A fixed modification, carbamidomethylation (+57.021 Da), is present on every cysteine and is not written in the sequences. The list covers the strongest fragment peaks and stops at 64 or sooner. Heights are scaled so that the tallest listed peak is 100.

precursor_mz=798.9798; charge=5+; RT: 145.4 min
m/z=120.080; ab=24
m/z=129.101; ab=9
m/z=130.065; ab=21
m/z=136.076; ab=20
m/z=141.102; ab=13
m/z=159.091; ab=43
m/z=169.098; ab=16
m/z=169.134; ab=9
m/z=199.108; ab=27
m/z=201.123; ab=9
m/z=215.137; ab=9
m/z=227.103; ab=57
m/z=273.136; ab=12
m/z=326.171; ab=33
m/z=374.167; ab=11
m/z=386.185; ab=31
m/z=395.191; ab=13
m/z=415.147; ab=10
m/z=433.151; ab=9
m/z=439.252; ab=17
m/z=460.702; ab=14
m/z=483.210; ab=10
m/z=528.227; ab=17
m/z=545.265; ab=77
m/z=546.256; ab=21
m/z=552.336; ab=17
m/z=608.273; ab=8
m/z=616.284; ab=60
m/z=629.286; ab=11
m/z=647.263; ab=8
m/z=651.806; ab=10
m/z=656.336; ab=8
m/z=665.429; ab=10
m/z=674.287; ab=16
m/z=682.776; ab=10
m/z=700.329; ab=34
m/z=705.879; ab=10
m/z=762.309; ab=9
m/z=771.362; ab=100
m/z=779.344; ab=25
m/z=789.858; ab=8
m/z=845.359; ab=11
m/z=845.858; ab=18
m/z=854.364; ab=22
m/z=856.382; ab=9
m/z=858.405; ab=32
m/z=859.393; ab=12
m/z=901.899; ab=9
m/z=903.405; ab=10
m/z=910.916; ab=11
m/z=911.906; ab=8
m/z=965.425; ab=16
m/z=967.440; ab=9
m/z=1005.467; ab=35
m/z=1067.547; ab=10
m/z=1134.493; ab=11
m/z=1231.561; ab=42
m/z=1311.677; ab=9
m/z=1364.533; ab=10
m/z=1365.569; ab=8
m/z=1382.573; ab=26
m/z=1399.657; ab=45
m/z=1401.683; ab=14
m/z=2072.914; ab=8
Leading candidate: LHDNQNGWSGDSAPVELILSDETLPAPEFSPEPESGR
Probability: 90%
Mods: none
Formula: C173H260N46O63
Backbone bonds with an ion: 16 of 36
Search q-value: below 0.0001
Protein: Alpha-1B-glycoprotein (A1BG, P04217)
Position in protein: 283-319
Organism: Homo sapiens
Precursor neutral mass: 3989.863 Da
Residues the ladder does not order: L1-Q5, N6-G7, S9-A13, P14-V15, L19-L24, P31-E32, P33-R37
Explained peaks: {"y5": 545.265, "y5++": 273.136, "y7": 771.362, "y7++": 386.185, "y8": 858.405, "y9": 1005.467, "y10": 1134.493, "y11": 1231.561, "y11++": 616.284, "y12++": 651.806, "y13": 1399.657, "y13++": 700.329, "b5": 608.273, "b7": 779.344, "b8": 965.425, "b8++": 483.210, "b13": 1382.573, "b15++": 789.858, "b16++": 854.364, "b17++": 910.916, "b18++": 967.440, "b7-NH3": 762.309, "b12-H2O++": 647.263, "b13-NH3": 1365.569, "b13-H2O++": 682.776, "b16-H2O++": 845.359, "b16-NH3++": 845.858, "b17-H2O++": 901.899, "int(AP-CO)": 141.102, "int(AP)": 169.098, "int(PE-CO)": 199.108, "int(LS)": 201.123, "int(TL)": 215.137, "int(PE)": 227.103, "int(PVE)": 326.171, "int(PAPE)": 395.191, "int(PVEL)": 439.252, "int(PVELI)": 552.336, "imm F": 120.080, "imm W": 159.091}

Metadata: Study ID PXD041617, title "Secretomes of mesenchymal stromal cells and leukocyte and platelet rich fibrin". Source species: Homo sapiens. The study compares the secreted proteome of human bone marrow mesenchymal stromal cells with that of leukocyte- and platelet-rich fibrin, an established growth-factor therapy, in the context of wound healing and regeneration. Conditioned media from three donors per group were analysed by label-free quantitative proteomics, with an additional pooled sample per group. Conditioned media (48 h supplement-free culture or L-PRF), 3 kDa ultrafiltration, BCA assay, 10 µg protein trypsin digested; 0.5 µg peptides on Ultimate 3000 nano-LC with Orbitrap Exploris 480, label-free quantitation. Recorded for this sample: material: L-PRF conditioned medium; extract: conditioned medium, 3 kDa ultrafiltration. Digestion of the proteins employed trypsin. Peptides were fragmented with HCD.